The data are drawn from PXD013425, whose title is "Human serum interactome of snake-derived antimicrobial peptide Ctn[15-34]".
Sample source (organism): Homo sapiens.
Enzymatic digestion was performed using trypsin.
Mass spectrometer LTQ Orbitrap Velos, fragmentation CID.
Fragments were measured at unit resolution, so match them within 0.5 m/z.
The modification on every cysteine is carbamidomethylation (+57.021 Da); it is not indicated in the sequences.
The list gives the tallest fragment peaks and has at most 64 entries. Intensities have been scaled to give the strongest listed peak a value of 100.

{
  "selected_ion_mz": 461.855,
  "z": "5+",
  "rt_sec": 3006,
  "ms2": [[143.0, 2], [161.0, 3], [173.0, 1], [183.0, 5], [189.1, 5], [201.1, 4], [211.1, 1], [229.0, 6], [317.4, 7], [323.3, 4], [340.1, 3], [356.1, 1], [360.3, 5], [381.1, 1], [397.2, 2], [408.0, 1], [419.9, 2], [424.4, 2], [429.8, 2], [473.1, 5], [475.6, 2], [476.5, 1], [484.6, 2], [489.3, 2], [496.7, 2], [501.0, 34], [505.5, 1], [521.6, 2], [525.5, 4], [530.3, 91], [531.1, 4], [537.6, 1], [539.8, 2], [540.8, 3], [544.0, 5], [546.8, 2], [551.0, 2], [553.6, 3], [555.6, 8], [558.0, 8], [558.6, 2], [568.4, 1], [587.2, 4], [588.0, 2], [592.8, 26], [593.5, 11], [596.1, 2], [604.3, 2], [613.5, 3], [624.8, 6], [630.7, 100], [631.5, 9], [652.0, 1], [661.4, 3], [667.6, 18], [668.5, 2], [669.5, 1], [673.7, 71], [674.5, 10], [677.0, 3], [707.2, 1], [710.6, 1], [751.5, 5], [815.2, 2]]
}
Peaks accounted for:
mz,ion
419.9,y7²⁺
613.5,y10²⁺
501.0,y12³⁺
815.2,y13²⁺
592.8,y14³⁺
630.7,y15³⁺
673.7,y16³⁺
189.1,b2
530.3,b5
540.8,b9²⁺
667.6,y16-H2O³⁺
593.5,b15-H2O³⁺
161.0,a2
531.1,b5 isotope
Peptide call: STVELFKFQEEEKSLLHLK (99%)
Mods: none; Molecular formula: C106H169N25O32; Monoisotopic mass: 2304.2365 Da; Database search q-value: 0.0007; Protein match: Serum paraoxonase/arylesterase 1 (PON1, P27169); Protein's organism: Homo sapiens; Observed mass: 2304.239 Da